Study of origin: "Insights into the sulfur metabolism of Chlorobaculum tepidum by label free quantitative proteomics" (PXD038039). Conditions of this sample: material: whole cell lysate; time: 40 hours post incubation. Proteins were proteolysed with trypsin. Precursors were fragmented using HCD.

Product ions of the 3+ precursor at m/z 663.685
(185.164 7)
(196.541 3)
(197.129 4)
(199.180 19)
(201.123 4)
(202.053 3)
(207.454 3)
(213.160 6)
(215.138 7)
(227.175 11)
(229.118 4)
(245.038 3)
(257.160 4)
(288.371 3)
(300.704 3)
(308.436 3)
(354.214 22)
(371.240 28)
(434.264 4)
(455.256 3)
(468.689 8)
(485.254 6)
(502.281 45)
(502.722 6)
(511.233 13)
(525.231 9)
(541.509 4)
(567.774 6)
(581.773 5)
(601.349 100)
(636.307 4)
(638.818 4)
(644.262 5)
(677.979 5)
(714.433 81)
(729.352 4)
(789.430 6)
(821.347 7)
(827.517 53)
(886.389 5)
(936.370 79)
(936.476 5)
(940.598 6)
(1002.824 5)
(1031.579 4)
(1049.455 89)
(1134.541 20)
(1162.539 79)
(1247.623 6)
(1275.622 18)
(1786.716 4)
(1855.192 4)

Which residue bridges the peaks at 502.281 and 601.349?
Gap 99.068: valine (V), residue mass 99.068.

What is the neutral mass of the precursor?
Take the m/z, subtract 1.00728, multiply what remains by 3, and you get 1988.033 Da.

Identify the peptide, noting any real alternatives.
YEERQDDLIILVMPVR, probability 0.99

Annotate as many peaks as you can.
601.349 y5 | 1049.455 b8 | 714.433 y6 | 1162.539 b9 | 936.370 b7 | 827.517 y7 | 502.281 y4 | 371.240 y3 | 354.214 y3-NH3 | 1134.541 a9 | 199.180 internal-LI-CO | 1275.622 b10 | 227.175 internal-LI | 525.231 b8 2+ | 468.689 b7 2+ | 185.164 internal-LV-CO | 821.347 b6 | 940.598 y8 | 1247.623 a10 | 213.160 internal-LV | 485.254 y4-NH3 | 581.773 b9 2+ | 257.160 y2-NH3 | 197.129 internal-PV | 201.123 internal-DL-CO | 229.118 internal-DL

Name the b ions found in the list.
b6, b7, b8, b9 and b10.

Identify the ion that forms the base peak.
The signal at m/z 601.349 is annotated y5: the last 5 residues (VMPVR), charge 1+.